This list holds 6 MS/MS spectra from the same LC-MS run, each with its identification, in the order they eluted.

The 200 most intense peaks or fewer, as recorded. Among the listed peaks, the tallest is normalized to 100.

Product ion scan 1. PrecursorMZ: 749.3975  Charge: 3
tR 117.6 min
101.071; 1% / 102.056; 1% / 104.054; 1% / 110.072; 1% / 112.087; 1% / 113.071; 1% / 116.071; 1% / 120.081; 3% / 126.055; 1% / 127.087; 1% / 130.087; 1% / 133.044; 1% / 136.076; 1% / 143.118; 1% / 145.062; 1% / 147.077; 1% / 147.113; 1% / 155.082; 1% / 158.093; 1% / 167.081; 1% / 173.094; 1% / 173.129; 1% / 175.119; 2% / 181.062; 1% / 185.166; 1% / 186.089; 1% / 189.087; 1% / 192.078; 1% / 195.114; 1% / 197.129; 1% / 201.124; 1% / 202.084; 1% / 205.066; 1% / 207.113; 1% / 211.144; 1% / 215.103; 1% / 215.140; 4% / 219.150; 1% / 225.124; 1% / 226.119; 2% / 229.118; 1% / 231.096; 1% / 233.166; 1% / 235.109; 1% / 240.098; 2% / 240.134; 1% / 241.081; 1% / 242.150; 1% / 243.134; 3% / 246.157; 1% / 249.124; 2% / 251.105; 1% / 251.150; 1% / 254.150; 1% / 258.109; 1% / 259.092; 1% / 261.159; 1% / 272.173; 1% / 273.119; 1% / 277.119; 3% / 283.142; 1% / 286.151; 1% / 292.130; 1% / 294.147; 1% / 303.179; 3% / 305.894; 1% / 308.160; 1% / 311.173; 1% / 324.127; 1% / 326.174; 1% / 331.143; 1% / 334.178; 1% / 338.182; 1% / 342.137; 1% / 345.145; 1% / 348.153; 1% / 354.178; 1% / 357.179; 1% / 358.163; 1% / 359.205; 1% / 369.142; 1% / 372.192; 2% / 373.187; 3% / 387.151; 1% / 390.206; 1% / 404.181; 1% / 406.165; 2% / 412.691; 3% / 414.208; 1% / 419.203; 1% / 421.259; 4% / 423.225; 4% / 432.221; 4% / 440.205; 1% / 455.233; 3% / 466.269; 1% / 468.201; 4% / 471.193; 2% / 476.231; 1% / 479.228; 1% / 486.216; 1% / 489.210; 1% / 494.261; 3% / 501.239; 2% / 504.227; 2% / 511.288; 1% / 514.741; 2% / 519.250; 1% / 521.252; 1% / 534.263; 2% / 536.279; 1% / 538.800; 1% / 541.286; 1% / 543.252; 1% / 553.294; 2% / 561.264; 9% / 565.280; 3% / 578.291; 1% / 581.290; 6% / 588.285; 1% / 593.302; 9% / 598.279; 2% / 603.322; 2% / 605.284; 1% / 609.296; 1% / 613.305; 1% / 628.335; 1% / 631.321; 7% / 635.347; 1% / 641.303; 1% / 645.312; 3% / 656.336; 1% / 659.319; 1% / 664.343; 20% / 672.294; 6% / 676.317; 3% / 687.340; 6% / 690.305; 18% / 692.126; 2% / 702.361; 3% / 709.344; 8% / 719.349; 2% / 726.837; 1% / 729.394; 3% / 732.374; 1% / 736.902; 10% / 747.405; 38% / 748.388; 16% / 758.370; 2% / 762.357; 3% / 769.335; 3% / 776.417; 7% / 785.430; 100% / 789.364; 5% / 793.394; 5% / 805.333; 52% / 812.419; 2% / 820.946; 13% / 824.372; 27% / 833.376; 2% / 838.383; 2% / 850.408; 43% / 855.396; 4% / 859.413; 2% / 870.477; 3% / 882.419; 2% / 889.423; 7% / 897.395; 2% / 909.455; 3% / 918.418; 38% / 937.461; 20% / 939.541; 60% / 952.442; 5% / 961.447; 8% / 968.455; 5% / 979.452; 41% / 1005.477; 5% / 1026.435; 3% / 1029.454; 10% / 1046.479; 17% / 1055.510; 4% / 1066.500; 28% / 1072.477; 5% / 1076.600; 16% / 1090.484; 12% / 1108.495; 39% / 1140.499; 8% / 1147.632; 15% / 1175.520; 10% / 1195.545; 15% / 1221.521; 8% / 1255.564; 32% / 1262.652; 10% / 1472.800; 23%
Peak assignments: 101.071 (immonium Q); 110.072 (immonium H); 112.087 (immonium R-NH3); 120.081 (immonium F); 158.093 (a3); 175.119 (y1); 186.089 (b3); 246.157 (y2); 273.119 (b4); 326.174 (int PLD); 334.178 (int SFV); 342.137 (b5-H2O); 423.225 (int PPLD); 489.210 (b6-H2O); 494.261 (int PPLDA); 538.800 (y9++); 588.285 (b7-H2O); 613.305 (y5-NH3); 631.321 (int PPLDAH); 645.312 (b14-H2O++); 659.319 (b8-H2O); 736.902 (y13++); 776.417 (y14-H2O++); 785.430 (y14++); 820.946 (y15++); 870.477 (y16++); 939.541 (y8); 1076.600 (y9); 1147.632 (y10); 1262.652 (y11); 1472.800 (y13)
Hits:
1. GGASSFVAPPLDAHPVLQQQAR: 90%

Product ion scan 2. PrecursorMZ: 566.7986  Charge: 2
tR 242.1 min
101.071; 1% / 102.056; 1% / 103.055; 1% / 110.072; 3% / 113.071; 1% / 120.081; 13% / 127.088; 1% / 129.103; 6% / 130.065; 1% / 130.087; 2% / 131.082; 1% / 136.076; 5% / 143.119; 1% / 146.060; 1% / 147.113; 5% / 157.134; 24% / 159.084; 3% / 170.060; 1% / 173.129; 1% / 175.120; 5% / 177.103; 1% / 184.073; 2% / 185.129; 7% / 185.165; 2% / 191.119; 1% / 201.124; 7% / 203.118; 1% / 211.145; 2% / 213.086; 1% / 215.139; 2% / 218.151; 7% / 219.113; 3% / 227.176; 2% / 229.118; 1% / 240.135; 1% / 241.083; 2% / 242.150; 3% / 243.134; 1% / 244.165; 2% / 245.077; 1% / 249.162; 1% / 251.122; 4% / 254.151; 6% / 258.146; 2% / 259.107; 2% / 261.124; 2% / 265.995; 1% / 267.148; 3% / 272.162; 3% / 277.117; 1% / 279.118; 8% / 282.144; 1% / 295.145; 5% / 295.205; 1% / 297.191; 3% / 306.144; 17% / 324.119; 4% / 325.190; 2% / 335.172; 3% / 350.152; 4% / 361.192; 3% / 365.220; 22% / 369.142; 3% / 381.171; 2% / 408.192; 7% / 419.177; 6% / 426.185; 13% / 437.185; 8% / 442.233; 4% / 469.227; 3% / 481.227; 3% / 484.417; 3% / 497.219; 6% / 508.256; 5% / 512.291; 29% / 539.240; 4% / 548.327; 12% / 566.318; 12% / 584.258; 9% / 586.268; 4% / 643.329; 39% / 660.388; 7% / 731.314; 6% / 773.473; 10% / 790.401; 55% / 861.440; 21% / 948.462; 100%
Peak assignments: 120.081 (immonium F); 129.103 (y1-H2O); 130.087 (y1-NH3); 147.113 (y1); 157.134 (a2); 185.129 (b2); 191.119 (int AF-CO); 201.124 (y2-NH3); 218.151 (y2); 219.113 (int AF); 244.165 (a3); 251.122 (int FM-CO); 254.151 (b3-H2O); 267.148 (int FF-CO); 272.162 (b3); 279.118 (int FM); 295.145 (int FF); 306.144 (int SAF); 325.190 (b4-H2O); 350.152 (int AFM); 365.220 (y3); 426.185 (int FMF); 437.185 (int SAFM); 512.291 (y4); 643.329 (y5); 790.401 (y6); 861.440 (y7); 948.462 (y8)
Hits:
1. ALSAFMFFAK: 99%

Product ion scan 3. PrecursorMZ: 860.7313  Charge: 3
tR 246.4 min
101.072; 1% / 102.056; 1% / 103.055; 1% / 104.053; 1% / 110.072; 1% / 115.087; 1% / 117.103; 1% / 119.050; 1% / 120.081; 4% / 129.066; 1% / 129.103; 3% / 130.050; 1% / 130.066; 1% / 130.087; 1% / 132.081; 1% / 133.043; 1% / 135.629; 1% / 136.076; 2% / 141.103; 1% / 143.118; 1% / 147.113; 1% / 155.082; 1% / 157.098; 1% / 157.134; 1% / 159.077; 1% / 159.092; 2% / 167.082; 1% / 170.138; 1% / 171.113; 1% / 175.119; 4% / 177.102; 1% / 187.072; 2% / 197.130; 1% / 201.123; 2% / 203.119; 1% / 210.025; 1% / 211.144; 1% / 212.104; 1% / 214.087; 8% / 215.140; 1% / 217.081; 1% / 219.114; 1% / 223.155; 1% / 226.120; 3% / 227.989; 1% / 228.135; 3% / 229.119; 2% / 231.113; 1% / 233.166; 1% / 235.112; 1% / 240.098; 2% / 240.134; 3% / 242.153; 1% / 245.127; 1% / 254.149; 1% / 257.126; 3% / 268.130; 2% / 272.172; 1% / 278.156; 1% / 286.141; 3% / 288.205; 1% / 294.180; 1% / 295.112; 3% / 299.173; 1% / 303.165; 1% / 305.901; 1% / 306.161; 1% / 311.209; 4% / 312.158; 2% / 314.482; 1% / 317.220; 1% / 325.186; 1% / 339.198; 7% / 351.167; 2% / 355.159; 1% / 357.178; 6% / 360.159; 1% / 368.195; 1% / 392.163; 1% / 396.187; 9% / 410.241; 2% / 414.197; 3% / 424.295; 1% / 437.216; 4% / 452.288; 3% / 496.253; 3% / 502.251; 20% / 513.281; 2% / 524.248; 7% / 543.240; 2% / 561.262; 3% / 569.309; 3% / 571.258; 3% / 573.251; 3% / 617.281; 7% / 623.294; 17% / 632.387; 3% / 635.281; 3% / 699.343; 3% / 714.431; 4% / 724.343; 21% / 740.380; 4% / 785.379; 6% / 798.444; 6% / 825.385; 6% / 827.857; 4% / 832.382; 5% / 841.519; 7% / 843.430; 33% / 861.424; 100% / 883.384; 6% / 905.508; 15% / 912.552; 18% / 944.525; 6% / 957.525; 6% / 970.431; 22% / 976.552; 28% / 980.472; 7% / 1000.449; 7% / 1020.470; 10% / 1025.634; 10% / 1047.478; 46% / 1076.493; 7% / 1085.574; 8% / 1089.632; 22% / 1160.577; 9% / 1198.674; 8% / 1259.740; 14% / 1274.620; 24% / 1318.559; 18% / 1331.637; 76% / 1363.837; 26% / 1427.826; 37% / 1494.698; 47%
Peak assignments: 101.072 (immonium Q); 102.056 (a1); 110.072 (immonium H); 120.081 (immonium F); 129.103 (int GV-CO); 133.043 (immonium C(cam)); 136.076 (immonium Y); 143.118 (int GL-CO); 157.098 (int GV); 159.077 (a2); 159.092 (immonium W); 171.113 (int GL); 175.119 (y1); 187.072 (b2); 201.123 (int VE-CO); 219.114 (y3++); 228.135 (int VQ); 229.119 (int VE); 257.126 (int QQ); 268.130 (b3-H2O); 286.141 (b3); 312.158 (y4++); 396.187 (b4-H2O); 414.197 (b4); 437.216 (y3); 524.248 (y7++); 623.294 (y4); 724.343 (y5); 827.857 (y13++); 883.384 (y14-H2O++); 970.431 (y16++); 1047.478 (y7); 1160.577 (y8); 1274.620 (y10); 1331.637 (y11); 1494.698 (y12)
Hits:
1. EGVQQVGVEC(+57.02)YGGGLWHTWFDR: 99%

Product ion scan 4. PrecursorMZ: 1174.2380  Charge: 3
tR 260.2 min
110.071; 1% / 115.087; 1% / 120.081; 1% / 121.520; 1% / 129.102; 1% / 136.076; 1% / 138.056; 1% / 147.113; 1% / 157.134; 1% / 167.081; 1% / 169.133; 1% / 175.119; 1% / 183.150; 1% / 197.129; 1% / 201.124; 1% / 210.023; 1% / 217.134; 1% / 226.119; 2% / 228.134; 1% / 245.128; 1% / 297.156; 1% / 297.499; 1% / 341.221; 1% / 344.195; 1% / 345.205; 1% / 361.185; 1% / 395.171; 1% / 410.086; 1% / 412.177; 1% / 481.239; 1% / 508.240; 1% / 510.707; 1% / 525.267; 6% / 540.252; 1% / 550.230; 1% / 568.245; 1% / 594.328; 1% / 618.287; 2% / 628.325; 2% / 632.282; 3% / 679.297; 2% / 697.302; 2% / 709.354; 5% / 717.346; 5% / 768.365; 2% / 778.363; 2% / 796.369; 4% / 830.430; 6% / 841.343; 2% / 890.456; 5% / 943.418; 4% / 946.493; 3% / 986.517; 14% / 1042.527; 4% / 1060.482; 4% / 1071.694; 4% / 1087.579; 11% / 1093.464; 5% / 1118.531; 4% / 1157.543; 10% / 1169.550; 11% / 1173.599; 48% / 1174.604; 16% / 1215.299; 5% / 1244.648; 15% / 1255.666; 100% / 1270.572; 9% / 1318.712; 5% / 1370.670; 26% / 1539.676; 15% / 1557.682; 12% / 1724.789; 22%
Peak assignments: 110.071 (immonium H); 120.081 (immonium F); 175.119 (y1); 226.119 (int PQ); 228.134 (int VQ); 297.156 (int PQA); 361.185 (y3); 481.239 (int PSPQA); 540.252 (a5); 550.230 (b5-H2O); 568.245 (b5); 618.287 (y5); 628.325 (y12++); 697.302 (b6); 717.346 (y6); 768.365 (a7); 778.363 (b7-H2O); 796.369 (b7); 830.430 (y7); 890.456 (y17++); 943.418 (b8); 986.517 (y9); 1087.579 (y10); 1157.543 (b10); 1255.666 (y12); 1370.670 (y13); 1539.676 (b14-H2O); 1557.682 (b14)
Hits:
1. EGPHFEVFVDDLGDPSPQALDPATGVLVQEGER: 90%

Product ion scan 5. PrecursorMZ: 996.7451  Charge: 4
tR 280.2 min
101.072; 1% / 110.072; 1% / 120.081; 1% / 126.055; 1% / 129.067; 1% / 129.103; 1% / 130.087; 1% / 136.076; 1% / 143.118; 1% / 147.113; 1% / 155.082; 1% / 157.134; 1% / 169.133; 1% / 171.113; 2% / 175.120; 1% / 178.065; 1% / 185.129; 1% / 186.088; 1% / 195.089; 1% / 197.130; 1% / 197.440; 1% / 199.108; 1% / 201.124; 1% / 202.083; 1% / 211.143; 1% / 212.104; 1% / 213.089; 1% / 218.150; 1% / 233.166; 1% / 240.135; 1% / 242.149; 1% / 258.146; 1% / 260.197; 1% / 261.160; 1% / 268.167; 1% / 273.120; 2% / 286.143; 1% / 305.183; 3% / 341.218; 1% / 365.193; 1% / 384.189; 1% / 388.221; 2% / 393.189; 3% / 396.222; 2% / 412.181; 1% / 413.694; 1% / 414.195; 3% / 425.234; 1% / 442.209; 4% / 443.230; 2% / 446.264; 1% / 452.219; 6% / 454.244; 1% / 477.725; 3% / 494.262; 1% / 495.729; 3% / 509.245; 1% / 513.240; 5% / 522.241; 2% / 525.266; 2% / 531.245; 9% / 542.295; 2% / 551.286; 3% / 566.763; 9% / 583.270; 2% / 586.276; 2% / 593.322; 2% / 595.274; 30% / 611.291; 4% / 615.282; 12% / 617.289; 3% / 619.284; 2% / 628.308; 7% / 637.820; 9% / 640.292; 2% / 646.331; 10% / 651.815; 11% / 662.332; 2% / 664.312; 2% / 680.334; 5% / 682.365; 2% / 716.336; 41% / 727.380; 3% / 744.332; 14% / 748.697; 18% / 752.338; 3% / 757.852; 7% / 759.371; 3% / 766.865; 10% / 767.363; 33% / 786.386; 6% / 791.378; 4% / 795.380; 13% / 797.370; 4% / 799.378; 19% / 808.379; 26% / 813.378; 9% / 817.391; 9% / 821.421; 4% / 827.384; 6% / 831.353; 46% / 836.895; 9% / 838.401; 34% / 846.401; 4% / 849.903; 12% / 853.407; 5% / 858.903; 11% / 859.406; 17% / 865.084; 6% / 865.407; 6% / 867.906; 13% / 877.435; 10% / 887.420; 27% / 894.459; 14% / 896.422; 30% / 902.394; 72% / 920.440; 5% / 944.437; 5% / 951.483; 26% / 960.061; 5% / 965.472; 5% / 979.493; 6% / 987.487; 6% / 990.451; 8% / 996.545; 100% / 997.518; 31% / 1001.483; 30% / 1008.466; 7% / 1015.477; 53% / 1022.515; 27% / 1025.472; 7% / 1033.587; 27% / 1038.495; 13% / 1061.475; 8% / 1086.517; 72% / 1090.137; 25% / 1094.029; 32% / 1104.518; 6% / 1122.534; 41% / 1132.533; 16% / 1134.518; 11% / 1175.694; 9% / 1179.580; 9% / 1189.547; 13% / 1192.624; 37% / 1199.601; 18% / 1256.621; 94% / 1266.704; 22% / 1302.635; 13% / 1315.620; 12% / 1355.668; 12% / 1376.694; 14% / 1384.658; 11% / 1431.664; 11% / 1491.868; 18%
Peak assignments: 101.072 (immonium Q); 110.072 (immonium H); 129.067 (int AG); 129.103 (y1-H2O); 130.087 (y1-NH3); 136.076 (immonium Y); 147.113 (y1); 155.082 (int PG); 157.134 (int LA-CO); 171.113 (a2); 185.129 (int LA); 186.088 (int GQ); 195.089 (int GH); 199.108 (b2); 201.124 (y2-NH3); 202.083 (int SN); 211.143 (int PL); 218.150 (y2); 240.135 (int GIS-H2O); 242.149 (int AGI); 258.146 (int GIS); 268.167 (int GPL); 273.120 (int SNA); 305.183 (y3); 341.218 (int AVGL); 365.193 (a4); 388.221 (y4-CH4SO); 393.189 (b4); 414.195 (b8++); 452.219 (y4); 495.729 (b9++); 522.241 (b10-H2O++); 531.245 (b10++); 551.286 (y5-CH4SO); 566.763 (b11++); 586.276 (b12-H2O++); 595.274 (b12++); 615.282 (y5); 619.284 (b6); 651.815 (b13++); 716.336 (b14++); 744.332 (y6); 748.697 (b23+++); 757.852 (b15-H2O++); 766.865 (b15++); 767.363 (y7-CH4SO); 786.386 (b24+++); 808.379 (b16-H2O++); 817.391 (b16++); 827.384 (b8); 831.353 (y7); 838.401 (y8-CH4SO); 853.407 (b26+++); 858.903 (b17-H2O++); 859.406 (b17-H2O++ 13C); 867.906 (b17++); 887.420 (b18-H2O++); 896.422 (b18++); 902.394 (y8); 951.483 (y9-CH4SO); 990.451 (b9); 1001.483 (b20++); 1015.477 (y9); 1022.515 (y10-CH4SO); 1061.475 (b10); 1086.517 (y10); 1094.029 (b22++); 1104.518 (a11); 1122.534 (b23++); 1132.533 (b11); 1189.547 (b12); 1192.624 (y12-CH4SO); 1199.601 (y11); 1256.621 (y12); 1302.635 (b13); 1355.668 (y13); 1384.658 (b29-NH3++); 1431.664 (b14)
Hits:
1. TPGHPEAHYAAGIETTTGPLGQGISNAVGLALASEYM(+15.99)SAK: 99%

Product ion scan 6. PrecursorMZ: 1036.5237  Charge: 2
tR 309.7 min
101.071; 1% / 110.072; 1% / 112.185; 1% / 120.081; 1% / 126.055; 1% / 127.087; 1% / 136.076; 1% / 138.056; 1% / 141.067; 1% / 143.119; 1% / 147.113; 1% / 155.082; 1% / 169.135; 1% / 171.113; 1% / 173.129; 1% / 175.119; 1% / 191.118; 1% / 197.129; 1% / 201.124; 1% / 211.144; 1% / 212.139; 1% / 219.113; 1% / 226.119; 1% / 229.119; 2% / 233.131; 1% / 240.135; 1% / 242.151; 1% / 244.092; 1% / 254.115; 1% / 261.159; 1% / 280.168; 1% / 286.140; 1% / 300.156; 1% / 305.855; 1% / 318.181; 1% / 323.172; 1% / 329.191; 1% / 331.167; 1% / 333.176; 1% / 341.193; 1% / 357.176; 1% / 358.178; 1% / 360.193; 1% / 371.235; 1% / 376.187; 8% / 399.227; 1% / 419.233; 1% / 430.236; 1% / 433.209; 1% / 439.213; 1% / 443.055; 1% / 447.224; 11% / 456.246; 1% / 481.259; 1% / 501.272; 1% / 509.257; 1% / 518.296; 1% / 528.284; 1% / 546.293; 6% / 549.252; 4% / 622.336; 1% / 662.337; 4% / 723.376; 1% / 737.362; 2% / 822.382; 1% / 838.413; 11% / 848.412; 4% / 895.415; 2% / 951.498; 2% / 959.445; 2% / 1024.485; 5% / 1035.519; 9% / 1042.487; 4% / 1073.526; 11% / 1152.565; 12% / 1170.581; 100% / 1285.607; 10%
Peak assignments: 101.071 (immonium Q); 120.081 (immonium F); 143.119 (int AV-CO); 147.113 (y1); 171.113 (int AV); 191.118 (int FA-CO); 201.124 (a2); 219.113 (int FA); 226.119 (int PQ); 229.119 (b2); 242.151 (int LQ); 244.092 (int QD); 261.159 (int LF); 318.181 (int FAV); 323.172 (int PPQ); 333.176 (y3); 357.176 (int LQD); 358.178 (int LQD 13C); 376.187 (b3); 447.224 (b4); 456.246 (int VLQD); 518.296 (a5); 528.284 (b5-H2O); 546.293 (b5); 549.252 (y5); 622.336 (int PPQWL); 662.337 (y6); 848.412 (y7); 959.445 (y8-NH3); 1073.526 (y9); 1152.565 (y10-H2O); 1170.581 (y10); 1285.607 (y11)
Hits:
1. DLFAVLQDPPQWLTDGEK: 99%

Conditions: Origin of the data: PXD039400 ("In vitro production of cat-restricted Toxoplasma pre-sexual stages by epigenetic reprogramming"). The study covers Homo sapiens and Toxoplasma gondii RH. The study tests whether the transcription factors AP2XII-1 and AP2XI-2 repress merozoite genes in Toxoplasma tachyzoites. Human fibroblasts were infected with an RH strain in which both factors carry auxin-inducible degrons. The cells were treated with indole-3-acetic acid for 24, 32 or 48 h or mock-treated, and whole-proteome changes were measured in three biological replicates per condition. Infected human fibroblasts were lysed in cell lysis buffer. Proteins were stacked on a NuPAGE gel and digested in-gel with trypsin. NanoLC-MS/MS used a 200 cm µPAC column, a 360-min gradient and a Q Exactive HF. Proteolysis was carried out with trypsin. Acquisition instrument: Q Exactive HF.